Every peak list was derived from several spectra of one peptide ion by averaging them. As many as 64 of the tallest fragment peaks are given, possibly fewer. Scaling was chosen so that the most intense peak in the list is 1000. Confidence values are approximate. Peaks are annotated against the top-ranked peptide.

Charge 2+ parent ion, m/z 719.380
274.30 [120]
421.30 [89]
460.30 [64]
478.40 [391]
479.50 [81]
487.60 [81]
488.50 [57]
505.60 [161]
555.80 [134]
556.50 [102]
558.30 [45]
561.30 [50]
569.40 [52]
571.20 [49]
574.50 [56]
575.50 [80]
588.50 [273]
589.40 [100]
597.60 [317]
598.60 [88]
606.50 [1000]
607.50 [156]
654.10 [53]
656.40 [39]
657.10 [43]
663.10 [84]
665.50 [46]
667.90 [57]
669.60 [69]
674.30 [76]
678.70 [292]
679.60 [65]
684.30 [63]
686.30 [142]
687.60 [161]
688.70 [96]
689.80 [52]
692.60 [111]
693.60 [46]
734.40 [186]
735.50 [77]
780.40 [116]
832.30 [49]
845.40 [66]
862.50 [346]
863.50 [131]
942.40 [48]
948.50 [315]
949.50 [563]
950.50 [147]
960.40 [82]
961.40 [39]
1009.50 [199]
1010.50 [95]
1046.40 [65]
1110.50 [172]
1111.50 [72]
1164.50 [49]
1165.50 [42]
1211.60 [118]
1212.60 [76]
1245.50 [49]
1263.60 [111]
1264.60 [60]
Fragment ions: y2+ (274.30); y3+ (421.30); y4-H2O+ (460.30); y4+ (478.40); y4+ M+1 (479.50); y8++ (505.60); y9++ (555.80); b5-H2O+ (558.30); y10-H2O++ (597.60); y5+ or y10++ (606.50); y11++ (663.10); b6-H2O+ (686.30); y6+ (734.40); y6+ M+1 (735.50); b7+ (832.30); y7-NH3+ (845.40); y7+ (862.50); y7+ M+1 (863.50); b8-H2O+ (942.40); b8+ (960.40); b8+ M+1 (961.40); y8+ (1009.50); y8+ M+1 (1010.50); y9+ (1110.50); y9+ M+1 (1111.50); b10+ (1164.50); b10+ M+1 (1165.50); y10+ (1211.60); y10+ M+1 (1212.60); b11-H2O+ (1245.50); b11+ (1263.60); b11+ M+1 (1264.60)
Plausible peptides:
  LLTTM[Oxidation]QQQGFVR	confident, 99%
Mods: oxidation on M5
Elemental formula: C62H104N18O19S
Monoisotopic mass: 1436.7446 Da
Explained intensity: 56%
Stretches of unproven order: none

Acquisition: Biological source: Escherichia coli. These are CID spectra. Expect fragment mass errors of up to 0.5 m/z.